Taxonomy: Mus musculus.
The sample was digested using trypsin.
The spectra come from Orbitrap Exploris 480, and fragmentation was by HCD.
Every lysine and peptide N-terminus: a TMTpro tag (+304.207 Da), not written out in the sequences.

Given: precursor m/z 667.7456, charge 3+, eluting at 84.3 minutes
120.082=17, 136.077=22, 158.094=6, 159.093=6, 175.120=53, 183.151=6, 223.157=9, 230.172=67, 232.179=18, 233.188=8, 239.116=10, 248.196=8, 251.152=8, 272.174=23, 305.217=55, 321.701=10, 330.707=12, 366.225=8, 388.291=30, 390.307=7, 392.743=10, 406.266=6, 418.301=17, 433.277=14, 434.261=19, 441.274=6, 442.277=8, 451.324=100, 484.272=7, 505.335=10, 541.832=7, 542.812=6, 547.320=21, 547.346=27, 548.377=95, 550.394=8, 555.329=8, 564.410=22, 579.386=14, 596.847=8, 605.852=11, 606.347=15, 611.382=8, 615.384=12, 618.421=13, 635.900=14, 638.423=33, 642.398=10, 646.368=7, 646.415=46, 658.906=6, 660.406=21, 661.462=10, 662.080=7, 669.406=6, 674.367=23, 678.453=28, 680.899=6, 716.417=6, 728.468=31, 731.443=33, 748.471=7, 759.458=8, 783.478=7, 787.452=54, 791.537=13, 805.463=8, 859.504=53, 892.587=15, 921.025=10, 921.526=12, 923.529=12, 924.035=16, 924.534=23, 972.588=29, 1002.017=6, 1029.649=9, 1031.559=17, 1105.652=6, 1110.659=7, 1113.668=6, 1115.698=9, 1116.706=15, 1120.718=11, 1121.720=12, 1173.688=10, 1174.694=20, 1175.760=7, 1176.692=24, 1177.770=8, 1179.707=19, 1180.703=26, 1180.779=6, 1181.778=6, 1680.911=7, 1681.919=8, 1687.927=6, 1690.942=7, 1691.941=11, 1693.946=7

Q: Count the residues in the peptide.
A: It contains 12 residues.

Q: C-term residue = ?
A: Lysine, written K.

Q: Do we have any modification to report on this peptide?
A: Negative.

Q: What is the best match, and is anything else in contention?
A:
1) QNLAQIHTLNIK | high

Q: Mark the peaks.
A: 305.217 [intact tag], 433.277 [b1], 451.324 [y1], 547.320 [b2], 555.329 [b7^2], 564.410 [y2], 596.847 [b8-18^2], 605.852 [b8^2], 635.900 [y8^2], 642.398 [b3-18], 660.406 [b3], 678.453 [y3], 731.443 [b4], 791.537 [y4], 859.504 [b5], 892.587 [y5], 972.588 [b6], 1029.649 [y6]